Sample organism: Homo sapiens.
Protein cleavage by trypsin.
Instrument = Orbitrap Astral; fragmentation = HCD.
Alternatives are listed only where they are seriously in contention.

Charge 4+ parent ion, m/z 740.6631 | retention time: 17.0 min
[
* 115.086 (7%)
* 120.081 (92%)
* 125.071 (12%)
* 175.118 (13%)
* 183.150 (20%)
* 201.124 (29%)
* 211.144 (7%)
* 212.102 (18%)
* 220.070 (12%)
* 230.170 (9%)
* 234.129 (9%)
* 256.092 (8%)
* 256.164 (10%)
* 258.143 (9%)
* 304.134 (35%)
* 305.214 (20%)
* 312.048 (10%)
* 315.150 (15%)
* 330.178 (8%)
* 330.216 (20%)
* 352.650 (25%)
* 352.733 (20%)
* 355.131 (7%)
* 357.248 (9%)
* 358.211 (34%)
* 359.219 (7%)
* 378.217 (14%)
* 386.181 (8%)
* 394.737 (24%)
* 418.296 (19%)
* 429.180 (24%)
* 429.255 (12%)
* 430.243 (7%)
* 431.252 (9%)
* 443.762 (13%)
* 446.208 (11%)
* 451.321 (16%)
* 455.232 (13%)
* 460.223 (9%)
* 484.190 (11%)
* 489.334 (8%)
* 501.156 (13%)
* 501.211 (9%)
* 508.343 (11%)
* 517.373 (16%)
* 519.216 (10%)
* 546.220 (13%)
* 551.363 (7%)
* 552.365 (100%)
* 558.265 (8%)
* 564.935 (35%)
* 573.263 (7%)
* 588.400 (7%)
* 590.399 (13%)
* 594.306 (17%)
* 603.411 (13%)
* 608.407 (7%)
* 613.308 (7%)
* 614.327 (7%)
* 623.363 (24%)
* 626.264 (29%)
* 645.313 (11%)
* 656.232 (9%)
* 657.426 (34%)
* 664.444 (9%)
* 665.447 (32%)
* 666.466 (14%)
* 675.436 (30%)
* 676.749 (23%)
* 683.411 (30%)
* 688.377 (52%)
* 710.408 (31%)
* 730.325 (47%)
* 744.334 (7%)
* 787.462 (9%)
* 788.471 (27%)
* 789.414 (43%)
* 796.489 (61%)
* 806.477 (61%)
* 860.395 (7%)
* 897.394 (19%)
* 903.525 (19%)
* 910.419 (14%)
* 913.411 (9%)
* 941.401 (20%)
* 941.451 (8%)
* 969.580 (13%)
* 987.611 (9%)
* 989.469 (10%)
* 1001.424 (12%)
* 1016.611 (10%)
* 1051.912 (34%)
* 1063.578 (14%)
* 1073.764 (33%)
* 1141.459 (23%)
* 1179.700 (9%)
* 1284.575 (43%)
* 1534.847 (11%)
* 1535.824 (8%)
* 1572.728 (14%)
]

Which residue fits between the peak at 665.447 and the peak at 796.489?
The gap amounts to 131.042; the matching residue is methionine (M) at residue mass 131.040.

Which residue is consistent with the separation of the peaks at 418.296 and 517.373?
The peaks are 99.077 apart, matching valine (V) with residue mass 99.068.

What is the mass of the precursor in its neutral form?
By the relation M = (m/z − 1.00728) × 4, M is 2958.623 Da.

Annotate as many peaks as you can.
y1 +K(tmtpro) 451.321
y2 +T 552.365
y3 +L 665.447
y4 +M 796.489
b1 +(tmtpro)-L 418.296
b2 +V 517.373
b3 +A 588.400
b4 +S 675.436
b5 +M 806.477
b6 +P 903.525
b7 +L 1016.611
b12 1534.847
b4-H2O 657.426
b5-H2O 788.471
int(VAS) 258.143
int(TAM) 304.134
int(PLF) 358.211
int(PLFANA) 614.327
immonium F 120.081
whole tag 305.214

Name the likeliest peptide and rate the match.
(tmtpro)-LVASMPLFANADPNFVTAMLTK(tmtpro), confident

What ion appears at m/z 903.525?
You are looking at b6 at m/z 903.525, which corresponds to the first 6 residues (LVASMP), charge 1+.

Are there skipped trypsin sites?
It has none.

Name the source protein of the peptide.
Potassium/sodium hyperpolarization-activated cyclic nucleotide-gated channel 2 (HCN2, Q9UL51), residues 538 to 559.